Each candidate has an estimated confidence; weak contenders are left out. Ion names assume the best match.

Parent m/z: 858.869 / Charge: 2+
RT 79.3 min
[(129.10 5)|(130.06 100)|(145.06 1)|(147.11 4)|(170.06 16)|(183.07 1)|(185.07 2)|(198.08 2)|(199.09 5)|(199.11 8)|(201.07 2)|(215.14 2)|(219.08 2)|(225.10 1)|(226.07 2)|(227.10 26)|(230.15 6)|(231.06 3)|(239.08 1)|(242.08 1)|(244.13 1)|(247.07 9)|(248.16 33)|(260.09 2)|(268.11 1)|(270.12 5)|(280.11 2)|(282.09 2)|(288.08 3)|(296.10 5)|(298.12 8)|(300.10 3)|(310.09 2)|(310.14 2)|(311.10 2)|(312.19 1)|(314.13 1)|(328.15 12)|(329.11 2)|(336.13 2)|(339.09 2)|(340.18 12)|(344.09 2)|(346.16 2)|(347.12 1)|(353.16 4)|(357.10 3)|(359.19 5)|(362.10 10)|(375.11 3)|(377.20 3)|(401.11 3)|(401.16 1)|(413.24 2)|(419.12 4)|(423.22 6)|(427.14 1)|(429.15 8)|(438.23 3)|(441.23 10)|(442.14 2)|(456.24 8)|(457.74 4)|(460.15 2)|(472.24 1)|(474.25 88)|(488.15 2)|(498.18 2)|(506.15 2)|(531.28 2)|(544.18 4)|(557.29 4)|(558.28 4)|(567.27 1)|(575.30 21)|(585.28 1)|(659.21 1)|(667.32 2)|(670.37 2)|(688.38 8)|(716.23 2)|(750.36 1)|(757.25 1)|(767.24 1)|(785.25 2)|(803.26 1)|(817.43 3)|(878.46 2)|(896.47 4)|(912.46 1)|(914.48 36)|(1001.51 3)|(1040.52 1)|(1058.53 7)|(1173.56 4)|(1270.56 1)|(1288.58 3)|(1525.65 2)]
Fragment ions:
ion	m/z
y1	147.11
y2	248.16
y3	377.20
y4	474.25
y5	575.30
y6	688.38
y7	817.43
y8	914.48
y8++	457.74
y9	1001.51
y10	1058.53
y11	1173.56
y12	1288.58
b2	298.12
b3	429.15
b4	544.18
b5	659.21
b6	716.23
b7	803.26
y1-H2O	129.10
y2-H2O	230.15
y3-H2O	359.19
y4-H2O	456.24
y5-H2O	557.29
y5-NH3	558.28
y6-H2O	670.37
y8-H2O	896.47
y10-H2O	1040.52
b2-H2O	280.11
b7-H2O	785.25
a2	270.12
a3	401.16
int(GS)	145.06
int(TP)	199.11
int(LT)	215.14
int(MD-CO)	219.08
int(PE)	227.10
int(DD)	231.06
int(DGS-H2O)	242.08
int(MD)	247.07
int(DGS)	260.09
int(DDG)	288.08
int(LTP)	312.19
int(SPE)	314.13
int(TPE)	328.15
int(PEL)	340.18
int(MDD)	362.10
int(DDGS)	375.11
int(MDDG)	419.12
int(PELT)	441.23
int(PELTPE)	667.32
Sequences that fit: {"[-17.0265]-QWMDDGSPELTPETK": "99%"}
Mods: cyclisation to pyroglutamate on the N-terminus | Bonds covered: 13 of 14 | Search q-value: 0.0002 | Residues whose order the peaks leave open: Q1-W2

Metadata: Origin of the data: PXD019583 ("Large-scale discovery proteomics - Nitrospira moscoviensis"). The biological source of the sample is Nitrospira moscoviensis. The peptides come from proteins digested with trypsin. Recorded on Q Exactive.